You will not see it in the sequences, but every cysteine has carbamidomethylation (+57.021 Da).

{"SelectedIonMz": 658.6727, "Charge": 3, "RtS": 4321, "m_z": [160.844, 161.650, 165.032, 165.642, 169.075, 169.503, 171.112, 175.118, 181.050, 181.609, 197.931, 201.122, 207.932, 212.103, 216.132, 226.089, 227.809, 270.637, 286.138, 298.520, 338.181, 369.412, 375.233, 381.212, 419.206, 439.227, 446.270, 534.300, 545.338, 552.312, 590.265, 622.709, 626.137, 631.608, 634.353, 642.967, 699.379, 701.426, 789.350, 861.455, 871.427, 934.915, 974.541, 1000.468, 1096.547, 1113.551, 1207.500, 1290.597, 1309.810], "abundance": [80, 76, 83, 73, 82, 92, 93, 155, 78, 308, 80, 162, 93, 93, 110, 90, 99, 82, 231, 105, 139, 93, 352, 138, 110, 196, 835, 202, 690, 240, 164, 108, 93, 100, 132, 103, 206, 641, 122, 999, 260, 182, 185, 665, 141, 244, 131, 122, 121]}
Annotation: 175.118 is y1, 375.233 is y3, 446.270 is y4, 545.338 is y5, 701.426 is y6, 861.455 is y7, 974.541 is y8, 201.122 is b2, 338.181 is b3, 439.227 is b4, 552.312 is b5, 699.379 is b6, 871.427 is b8, 1000.468 is b9, 1113.551 is b10, 534.300 is b5-H2O, 171.112 is int(VA)
Best candidate: SLHTLFGDELCK(fo)VASLR 0.90
Molecular formula: C86H140N24O27S
Monoisotopic mass: 1973.0040 Da
Precursor mass error: -3.9 ppm
Bonds covered: 13 of 16
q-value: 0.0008
Taxon: Bos taurus
Neutral mass: 1972.996 Da
Stretches of unproven order: S1-L2, G7-D8, S15-L16

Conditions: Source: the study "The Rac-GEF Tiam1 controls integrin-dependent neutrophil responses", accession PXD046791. Sample from Mus musculus. Sample conditions: material: neutrophils; treatment: fMLP; bait GST-Rac1-G15A; extract: GST-Rac1-G15A pull-down, high-pH reversed-phase fractions. Proteins were digested with trypsin. The mass spectrometer used was Orbitrap Fusion Lumos, with HCD as the fragmentation method.